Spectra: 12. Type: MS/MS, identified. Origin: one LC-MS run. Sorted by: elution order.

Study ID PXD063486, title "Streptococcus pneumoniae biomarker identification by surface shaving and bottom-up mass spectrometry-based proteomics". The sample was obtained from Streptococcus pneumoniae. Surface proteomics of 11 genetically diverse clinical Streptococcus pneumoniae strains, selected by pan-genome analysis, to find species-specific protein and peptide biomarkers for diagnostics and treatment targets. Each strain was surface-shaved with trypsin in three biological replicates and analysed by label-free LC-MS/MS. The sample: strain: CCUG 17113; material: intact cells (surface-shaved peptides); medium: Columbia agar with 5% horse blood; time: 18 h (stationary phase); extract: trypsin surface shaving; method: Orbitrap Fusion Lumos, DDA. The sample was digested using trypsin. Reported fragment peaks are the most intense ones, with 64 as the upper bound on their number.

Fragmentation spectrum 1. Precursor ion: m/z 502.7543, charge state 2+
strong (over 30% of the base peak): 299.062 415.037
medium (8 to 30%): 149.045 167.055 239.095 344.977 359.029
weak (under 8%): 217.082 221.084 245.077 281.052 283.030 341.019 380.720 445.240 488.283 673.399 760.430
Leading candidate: DESGKEIAR, probability 0.90
Chemical formula: C40H69N13O17; Measured neutral mass: 1003.494 Da
Fragment assignments:
| m/z | ion |
|---|---|
| 217.082 | a2 |
| 245.077 | b2 |
| 380.720 | y7(2+) |
| 445.240 | y8(2+) |
| 488.283 | y4 |
| 673.399 | y6 |
| 760.430 | y7 |

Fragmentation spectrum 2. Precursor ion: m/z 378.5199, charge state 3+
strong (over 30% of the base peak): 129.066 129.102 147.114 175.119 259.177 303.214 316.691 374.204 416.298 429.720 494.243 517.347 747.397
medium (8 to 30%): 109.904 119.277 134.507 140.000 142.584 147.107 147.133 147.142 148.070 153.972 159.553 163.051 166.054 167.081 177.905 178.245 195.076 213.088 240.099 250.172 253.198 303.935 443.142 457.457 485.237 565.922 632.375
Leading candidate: EQEDDTLKR, probability 0.99
Chemical formula: C45H76N14O20; Measured neutral mass: 1132.538 Da
Fragment assignments:
| m/z | ion |
|---|---|
| 175.119 | y1 |
| 240.099 | b2-18 |
| 250.172 | y4-18(2+) |
| 259.177 | y4(2+) |
| 303.214 | y2 |
| 316.691 | y5(2+) |
| 374.204 | y6(2+) |
| 416.298 | y3 |
| 429.720 | y7-18(2+) |
| 494.243 | y8-17(2+) |
| 517.347 | y4 |
| 632.375 | y5 |
| 747.397 | y6 |

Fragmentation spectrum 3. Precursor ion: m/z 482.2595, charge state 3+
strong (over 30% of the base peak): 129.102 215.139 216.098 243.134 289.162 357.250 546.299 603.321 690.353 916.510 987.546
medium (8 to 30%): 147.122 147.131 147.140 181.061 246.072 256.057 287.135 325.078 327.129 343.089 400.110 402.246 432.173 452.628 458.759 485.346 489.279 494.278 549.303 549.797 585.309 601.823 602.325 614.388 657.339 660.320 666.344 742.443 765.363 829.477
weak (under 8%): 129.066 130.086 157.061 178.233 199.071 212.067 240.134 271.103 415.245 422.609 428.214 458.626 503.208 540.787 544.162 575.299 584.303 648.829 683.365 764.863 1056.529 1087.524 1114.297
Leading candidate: IESQASSQEKPLK, probability 0.99
Chemical formula: C61H105N17O23; Measured neutral mass: 1443.757 Da
Fragment assignments:
| m/z | ion |
|---|---|
| 129.102 | y1-18 |
| 130.086 | y1-17 |
| 215.139 | a2 |
| 243.134 | b2 |
| 287.135 | SQA internal |
| 357.250 | y3 |
| 415.245 | y7(2+) |
| 432.173 | SSQE internal |
| 458.759 | y8(2+) |
| 485.346 | y4 |
| 494.278 | y9(2+) |
| 549.303 | y10-18(2+) |
| 549.797 | y10-17(2+) |
| 601.823 | y11(2+) |
| 602.325 | y11(2+)+i |
| 614.388 | y5 |
| 657.339 | y12-18(2+) |
| 666.344 | y12(2+) |
| 742.443 | y6 |
| 829.477 | y7 |
| 916.510 | y8 |
| 987.546 | y9 |

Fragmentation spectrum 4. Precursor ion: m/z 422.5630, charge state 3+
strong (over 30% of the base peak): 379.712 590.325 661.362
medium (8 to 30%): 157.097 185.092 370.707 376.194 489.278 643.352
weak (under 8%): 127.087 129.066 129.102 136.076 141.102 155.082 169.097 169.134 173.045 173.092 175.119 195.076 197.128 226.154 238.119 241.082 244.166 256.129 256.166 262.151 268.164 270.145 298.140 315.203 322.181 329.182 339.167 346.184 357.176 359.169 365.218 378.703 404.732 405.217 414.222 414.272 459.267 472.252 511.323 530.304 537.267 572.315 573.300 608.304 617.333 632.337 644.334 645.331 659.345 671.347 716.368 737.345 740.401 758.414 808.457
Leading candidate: EEAKPAEPVAPK, probability 0.90
Chemical formula: C56H92N14O19; Measured neutral mass: 1264.667 Da
Fragment assignments:
| m/z | ion |
|---|---|
| 129.102 | y1-18 |
| 226.154 | y2-18 |
| 241.082 | b2-18 |
| 244.166 | y2 |
| 256.166 | y5(2+) |
| 315.203 | y3 |
| 404.732 | y8(2+) |
| 414.272 | y4 |
| 511.323 | y5 |
| 537.267 | b5-18 |
| 608.304 | b6-18 |
| 737.345 | b7-18 |
| 808.457 | y8 |

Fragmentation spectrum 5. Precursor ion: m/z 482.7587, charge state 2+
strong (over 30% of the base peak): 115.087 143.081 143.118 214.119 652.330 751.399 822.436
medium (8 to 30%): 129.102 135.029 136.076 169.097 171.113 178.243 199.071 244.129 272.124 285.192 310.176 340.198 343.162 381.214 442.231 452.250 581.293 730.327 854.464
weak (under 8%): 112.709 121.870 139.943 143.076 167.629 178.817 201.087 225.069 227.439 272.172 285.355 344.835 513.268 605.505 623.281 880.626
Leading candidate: AAAVAEAAYK, probability 0.99
Chemical formula: C43H69N11O14; Measured neutral mass: 963.503 Da
Fragment assignments:
| m/z | ion |
|---|---|
| 115.087 | a2 |
| 129.102 | y1-18 |
| 136.076 | Y immonium |
| 143.081 | b2 |
| 143.118 | AV-28 internal |
| 171.113 | AV internal |
| 201.087 | AE internal |
| 214.119 | b3 |
| 272.124 | AEA internal |
| 310.176 | y2 |
| 343.162 | AEAA internal |
| 381.214 | y3 |
| 452.250 | y4 |
| 513.268 | b6 |
| 581.293 | y5 |
| 652.330 | y6 |
| 751.399 | y7 |
| 822.436 | y8 |

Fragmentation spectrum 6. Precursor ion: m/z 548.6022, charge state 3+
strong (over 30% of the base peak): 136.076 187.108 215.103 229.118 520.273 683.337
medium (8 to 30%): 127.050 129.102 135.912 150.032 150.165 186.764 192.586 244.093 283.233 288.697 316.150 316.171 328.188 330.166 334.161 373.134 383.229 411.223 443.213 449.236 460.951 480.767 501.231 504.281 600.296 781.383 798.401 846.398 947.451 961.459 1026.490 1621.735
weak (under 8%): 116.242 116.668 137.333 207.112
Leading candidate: VKNEEPTYYANTSK, probability 0.90
Chemical formula: C72H110N18O26; Measured neutral mass: 1642.785 Da
Fragment assignments:
| m/z | ion |
|---|---|
| 129.102 | y1-18 |
| 136.076 | Y immonium |
| 373.134 | NEE internal |
| 449.236 | y4 |
| 501.231 | KNEE internal |
| 520.273 | y5 |
| 600.296 | b5 |
| 683.337 | y6 |
| 781.383 | b7-17 |
| 798.401 | b7 |
| 846.398 | y7 |
| 947.451 | y8 |
| 961.459 | b8 |
| 1026.490 | y9-18 |

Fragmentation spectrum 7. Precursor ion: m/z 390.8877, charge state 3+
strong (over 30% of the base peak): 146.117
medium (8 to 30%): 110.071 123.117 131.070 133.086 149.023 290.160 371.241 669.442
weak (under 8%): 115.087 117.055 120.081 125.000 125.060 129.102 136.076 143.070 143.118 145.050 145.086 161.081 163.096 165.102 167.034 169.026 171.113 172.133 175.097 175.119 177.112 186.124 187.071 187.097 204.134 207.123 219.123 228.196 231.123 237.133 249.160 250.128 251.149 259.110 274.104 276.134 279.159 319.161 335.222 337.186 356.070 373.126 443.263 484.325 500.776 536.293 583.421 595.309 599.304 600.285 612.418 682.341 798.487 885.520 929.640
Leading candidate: VADSEGKIPVR, probability 0.90
Chemical formula: C50H87N15O17; Measured neutral mass: 1169.641 Da
Fragment assignments:
| m/z | ion |
|---|---|
| 143.118 | a2 |
| 171.113 | b2 |
| 175.119 | y1 |
| 186.124 | y3(2+) |
| 335.222 | y6(2+) |
| 371.241 | y3 |
| 443.263 | y8(2+) |
| 484.325 | y4 |
| 500.776 | y9(2+) |
| 536.293 | y10(2+) |
| 612.418 | y5 |
| 669.442 | y6 |
| 798.487 | y7 |
| 885.520 | y8 |

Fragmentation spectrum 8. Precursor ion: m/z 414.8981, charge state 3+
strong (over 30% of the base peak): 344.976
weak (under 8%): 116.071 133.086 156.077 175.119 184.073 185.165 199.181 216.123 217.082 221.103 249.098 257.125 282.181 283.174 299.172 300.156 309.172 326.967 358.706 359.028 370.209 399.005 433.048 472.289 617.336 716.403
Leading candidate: NGEIIVGDAAKR, probability 0.90
Chemical formula: C52H91N17O18; Measured neutral mass: 1241.672 Da
Fragment assignments:
| m/z | ion |
|---|---|
| 175.119 | y1 |
| 309.172 | y6(2+) |
| 358.706 | y7(2+) |
| 617.336 | y6 |
| 716.403 | y7 |

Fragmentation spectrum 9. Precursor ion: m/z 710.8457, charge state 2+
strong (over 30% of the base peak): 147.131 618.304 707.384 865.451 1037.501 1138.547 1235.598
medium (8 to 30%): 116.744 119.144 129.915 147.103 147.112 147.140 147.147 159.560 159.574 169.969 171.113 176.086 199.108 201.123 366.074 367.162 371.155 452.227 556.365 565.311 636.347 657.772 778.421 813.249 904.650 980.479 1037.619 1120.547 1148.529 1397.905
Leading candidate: ANPTGDSAAAIYNR, probability 0.99
Chemical formula: C59H93N19O22; Measured neutral mass: 1419.677 Da
Fragment assignments:
| m/z | ion |
|---|---|
| 171.113 | PT-28 internal |
| 199.108 | PT internal |
| 367.162 | b4-17 |
| 371.155 | PTGD internal |
| 452.227 | y3 |
| 565.311 | y4 |
| 618.304 | y12(2+) |
| 636.347 | y5 |
| 707.384 | y6 |
| 778.421 | y7 |
| 865.451 | y8 |
| 980.479 | y9 |
| 1037.501 | y10 |
| 1120.547 | y11-18 |
| 1138.547 | y11 |
| 1235.598 | y12 |

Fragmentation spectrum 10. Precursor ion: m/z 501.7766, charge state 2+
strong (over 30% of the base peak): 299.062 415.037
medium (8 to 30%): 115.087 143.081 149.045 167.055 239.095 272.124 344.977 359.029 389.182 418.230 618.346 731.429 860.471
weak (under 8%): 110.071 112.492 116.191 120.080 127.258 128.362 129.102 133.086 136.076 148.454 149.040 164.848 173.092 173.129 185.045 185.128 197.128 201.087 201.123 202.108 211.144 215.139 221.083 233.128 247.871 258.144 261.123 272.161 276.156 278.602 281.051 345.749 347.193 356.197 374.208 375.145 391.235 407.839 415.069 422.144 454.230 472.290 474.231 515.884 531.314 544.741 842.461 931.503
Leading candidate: AAELSLAAEK, probability 0.99
Chemical formula: C43H75N11O16; Measured neutral mass: 1001.539 Da
Fragment assignments:
| m/z | ion |
|---|---|
| 115.087 | a2 |
| 129.102 | y1-18 |
| 143.081 | b2 |
| 258.144 | y2-18 |
| 272.124 | b3 |
| 272.161 | SLA internal |
| 276.156 | y2 |
| 347.193 | y3 |
| 418.230 | y4 |
| 454.230 | b5-18 |
| 531.314 | y5 |
| 618.346 | y6 |
| 731.429 | y7 |
| 842.461 | y8-18 |
| 860.471 | y8 |
| 931.503 | y9 |

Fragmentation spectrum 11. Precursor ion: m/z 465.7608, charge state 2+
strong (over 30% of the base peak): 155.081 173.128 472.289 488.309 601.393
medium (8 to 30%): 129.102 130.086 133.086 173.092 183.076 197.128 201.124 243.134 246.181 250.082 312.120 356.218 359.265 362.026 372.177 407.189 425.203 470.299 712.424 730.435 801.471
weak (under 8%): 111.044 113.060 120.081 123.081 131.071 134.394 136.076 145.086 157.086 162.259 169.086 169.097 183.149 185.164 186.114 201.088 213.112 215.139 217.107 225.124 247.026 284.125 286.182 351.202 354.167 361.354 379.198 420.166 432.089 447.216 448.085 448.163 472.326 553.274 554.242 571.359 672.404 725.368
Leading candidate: EAELELVK, probability 0.99
Chemical formula: C41H71N9O15; Measured neutral mass: 929.507 Da
Fragment assignments:
| m/z | ion |
|---|---|
| 129.102 | y1-18 |
| 130.086 | y1-17 |
| 173.092 | a2 |
| 183.076 | b2-18 |
| 201.088 | b2 |
| 246.181 | y2 |
| 312.120 | b3-18 |
| 354.167 | ELE-18 internal |
| 356.218 | LEL internal |
| 359.265 | y3 |
| 372.177 | ELE internal |
| 425.203 | b4-18 |
| 470.299 | y4-18 |
| 488.309 | y4 |
| 554.242 | b5-18 |
| 601.393 | y5 |
| 712.424 | y6-18 |
| 730.435 | y6 |
| 801.471 | y7 |

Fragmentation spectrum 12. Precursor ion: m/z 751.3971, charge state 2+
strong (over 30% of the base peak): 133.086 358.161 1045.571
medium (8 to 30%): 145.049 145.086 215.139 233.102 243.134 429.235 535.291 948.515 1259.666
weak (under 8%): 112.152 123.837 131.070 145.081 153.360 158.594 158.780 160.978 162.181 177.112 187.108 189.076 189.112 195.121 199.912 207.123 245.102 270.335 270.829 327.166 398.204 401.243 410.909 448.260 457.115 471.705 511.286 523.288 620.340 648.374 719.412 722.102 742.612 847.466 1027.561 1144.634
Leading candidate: IEDVPTQAISMGIK, probability 0.99
Chemical formula: C65H112N16O22S; Measured neutral mass: 1500.780 Da
Fragment assignments:
| m/z | ion |
|---|---|
| 215.139 | a2 |
| 243.134 | b2 |
| 327.166 | PTQ internal |
| 358.161 | b3 |
| 398.204 | PTQA internal |
| 448.260 | y4 |
| 511.286 | PTQAI internal |
| 523.288 | y10(2+) |
| 535.291 | y5 |
| 648.374 | y6 |
| 719.412 | y7 |
| 847.466 | y8 |
| 948.515 | y9 |
| 1027.561 | y10-18 |
| 1045.571 | y10 |
| 1144.634 | y11 |
| 1259.666 | y12 |